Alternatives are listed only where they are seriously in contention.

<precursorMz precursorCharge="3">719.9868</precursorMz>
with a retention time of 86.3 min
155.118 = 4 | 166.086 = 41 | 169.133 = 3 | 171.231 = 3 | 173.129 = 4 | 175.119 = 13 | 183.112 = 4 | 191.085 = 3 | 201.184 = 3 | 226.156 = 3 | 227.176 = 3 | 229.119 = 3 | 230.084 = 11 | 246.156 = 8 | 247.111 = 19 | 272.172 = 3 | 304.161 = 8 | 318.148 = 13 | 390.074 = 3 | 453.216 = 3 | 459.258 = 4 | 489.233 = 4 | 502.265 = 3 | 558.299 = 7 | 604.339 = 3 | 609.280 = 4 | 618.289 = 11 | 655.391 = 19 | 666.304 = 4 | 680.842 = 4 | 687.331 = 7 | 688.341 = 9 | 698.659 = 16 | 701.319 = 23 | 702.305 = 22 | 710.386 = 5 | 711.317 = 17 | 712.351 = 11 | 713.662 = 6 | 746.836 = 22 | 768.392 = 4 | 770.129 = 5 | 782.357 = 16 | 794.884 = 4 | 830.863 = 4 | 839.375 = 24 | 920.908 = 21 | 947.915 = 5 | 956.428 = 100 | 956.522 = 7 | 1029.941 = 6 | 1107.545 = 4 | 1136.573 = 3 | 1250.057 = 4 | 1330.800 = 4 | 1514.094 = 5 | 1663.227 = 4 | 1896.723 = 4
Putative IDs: {"VM(ox)AYNAAGEGPESERFEER": 0.99}
Mass error: -2.2 ppm
Bond coverage: 10 of 18
Neutral mass: 2156.939 Da
Fragment annotation:
| m/z | ion |
|---|---|
| 175.119 | y1 |
| 183.112 | b2-CH4SO |
| 247.111 | b2 |
| 304.161 | y2 |
| 318.148 | b3 |
| 609.280 | y10-H2O(2+) |
| 618.289 | y10(2+) |
| 698.659 | precursor-CH4SO(3+) |
| 711.317 | y12(2+) |
| 746.836 | y13(2+) |
| 782.357 | y14(2+) |
| 830.863 | y15-NH3(2+) |
| 839.375 | y15(2+) |
| 920.908 | y16(2+) |
| 947.915 | y17-NH3(2+) |
| 956.428 | y17(2+) |
| 1029.941 | y18(2+) |

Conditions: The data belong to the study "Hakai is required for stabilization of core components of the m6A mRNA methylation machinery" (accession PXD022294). Sampled organism(s): Drosophila melanogaster. The sample: strain: S2R+; material: cells; genotype: control knockdown (lacZ dsRNA). For digestion, trypsin was used. Data were collected with HCD fragmentation on Q Exactive Plus.